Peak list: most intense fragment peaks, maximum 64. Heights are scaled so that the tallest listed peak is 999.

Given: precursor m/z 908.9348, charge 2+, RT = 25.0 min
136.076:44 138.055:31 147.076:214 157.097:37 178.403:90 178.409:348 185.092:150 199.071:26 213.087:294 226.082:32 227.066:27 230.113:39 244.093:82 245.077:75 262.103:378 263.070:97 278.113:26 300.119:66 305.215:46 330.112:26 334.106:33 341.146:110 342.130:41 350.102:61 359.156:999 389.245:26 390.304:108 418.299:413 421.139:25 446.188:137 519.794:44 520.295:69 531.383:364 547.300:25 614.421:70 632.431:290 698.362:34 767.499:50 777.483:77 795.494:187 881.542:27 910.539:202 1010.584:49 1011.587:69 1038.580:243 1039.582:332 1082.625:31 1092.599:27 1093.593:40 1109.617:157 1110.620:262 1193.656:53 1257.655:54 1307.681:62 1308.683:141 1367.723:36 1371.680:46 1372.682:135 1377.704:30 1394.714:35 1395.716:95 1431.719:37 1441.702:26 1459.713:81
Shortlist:
* (+304.21)-IITYNEAM(+15.99)DSPDQ: firm, 99%
PTMs: a TMTpro tag on the N-terminus and oxidation on M8
Monoisotopic mass: 1815.8521 Da
Mass error: +1.6 ppm
Explained intensity: 67%
Bond coverage: 10 of 12
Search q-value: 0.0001
Organism: Homo sapiens
Neutral mass: 1815.855 Da
Residues whose order the peaks leave open: N5-E6, M8-D9
Peak assignments:
136.076 44 immonium Y
138.055 31 unknown
147.076 214 y1
157.097 37 SP-28 internal
178.403 90 unknown
178.409 348 unknown
185.092 150 SP internal
199.071 26 unknown
213.087 294 PD internal
226.082 32 unknown
227.066 27 unknown
230.113 39 unknown
244.093 82 y2-18
245.077 75 y2-17
262.103 378 y2
263.070 97 M(+15.99)D internal
278.113 26 YN internal
300.119 66 DSP internal
305.215 46 whole tag
330.112 26 unknown
334.106 33 AM(+15.99)D internal
341.146 110 y3-18
342.130 41 y3-17
350.102 61 M(+15.99)DS internal
359.156 999 y3
389.245 26 unknown
390.304 108 a1
418.299 413 b1
421.139 25 AM(+15.99)DS internal
446.188 137 y4
519.794 44 unknown
520.295 69 unknown
531.383 364 b2
547.300 25 unknown
614.421 70 b3-18
632.431 290 b3
698.362 34 unknown
767.499 50 a4
777.483 77 b4-18
795.494 187 b4
881.542 27 unknown
910.539 202 unknown
1010.584 49 a6
1011.587 69 unknown
1038.580 243 b6
1039.582 332 unknown
1082.625 31 unknown
1092.599 27 b7-17
1093.593 40 unknown
1109.617 157 b7
1110.620 262 unknown
1193.656 53 unknown
1257.655 54 unknown
1307.681 62 b9-64
1308.683 141 unknown
1367.723 36 unknown
1371.680 46 b9
1372.682 135 unknown
1377.704 30 unknown
1394.714 35 b10-64
1395.716 95 unknown
1431.719 37 unknown
1441.702 26 unknown
1459.713 81 unknown

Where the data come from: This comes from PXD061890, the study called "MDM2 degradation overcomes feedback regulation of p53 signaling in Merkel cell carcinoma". The sample material stems from Homo sapiens. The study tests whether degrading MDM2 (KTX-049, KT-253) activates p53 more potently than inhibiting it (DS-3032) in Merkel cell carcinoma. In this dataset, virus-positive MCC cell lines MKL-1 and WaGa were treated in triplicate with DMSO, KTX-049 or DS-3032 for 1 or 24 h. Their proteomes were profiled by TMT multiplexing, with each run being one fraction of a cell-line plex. Proteolytic enzyme: trypsin. Data were collected with HCD fragmentation on Orbitrap Fusion Lumos.